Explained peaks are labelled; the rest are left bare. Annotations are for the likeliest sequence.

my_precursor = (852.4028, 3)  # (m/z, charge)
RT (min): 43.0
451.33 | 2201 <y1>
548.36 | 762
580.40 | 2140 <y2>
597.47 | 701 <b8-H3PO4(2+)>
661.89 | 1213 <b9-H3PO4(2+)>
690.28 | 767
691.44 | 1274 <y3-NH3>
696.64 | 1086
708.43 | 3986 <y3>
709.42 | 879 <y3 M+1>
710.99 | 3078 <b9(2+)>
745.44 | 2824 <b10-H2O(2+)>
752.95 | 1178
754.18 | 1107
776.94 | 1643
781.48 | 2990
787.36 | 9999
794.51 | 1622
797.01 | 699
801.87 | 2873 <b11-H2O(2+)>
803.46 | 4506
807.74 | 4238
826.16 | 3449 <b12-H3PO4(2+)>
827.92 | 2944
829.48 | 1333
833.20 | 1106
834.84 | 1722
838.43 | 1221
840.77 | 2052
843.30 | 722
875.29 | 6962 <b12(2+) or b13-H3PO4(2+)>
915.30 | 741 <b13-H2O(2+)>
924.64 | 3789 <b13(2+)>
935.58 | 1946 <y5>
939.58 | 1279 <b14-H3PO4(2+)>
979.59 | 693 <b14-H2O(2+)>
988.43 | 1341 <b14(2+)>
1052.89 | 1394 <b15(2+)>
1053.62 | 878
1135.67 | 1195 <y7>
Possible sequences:
1) (tmtpro)-LES(ph)HGSS(ph)EESLQVQEK(tmtpro) (prob. 0.35)
2) (tmtpro)-LES(ph)HGS(ph)SEESLQVQEK(tmtpro) (prob. 0.35)
3) (tmtpro)-LESHGS(ph)S(ph)EESLQVQEK(tmtpro) (prob. 0.30)
The fragments leave the site open.
Protein match: Versican core protein (Vcan, Q62059); Observed mass: 2554.187 Da

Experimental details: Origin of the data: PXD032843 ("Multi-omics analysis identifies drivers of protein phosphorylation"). The sample derives from Mus musculus. The sample: strain: Collaborative Cross strains (mixed in multiplex); material: kidney; treatment: fasted 6 hours; extract: Fe-NTA phosphopeptide enrichment; multiplexed samples: male and female mice of 58 Collaborative Cross strains plus pooled reference. Proteins were proteolysed with trypsin. Precursors were fragmented using CID. Fragments were measured at unit resolution, so match them within 0.5 m/z.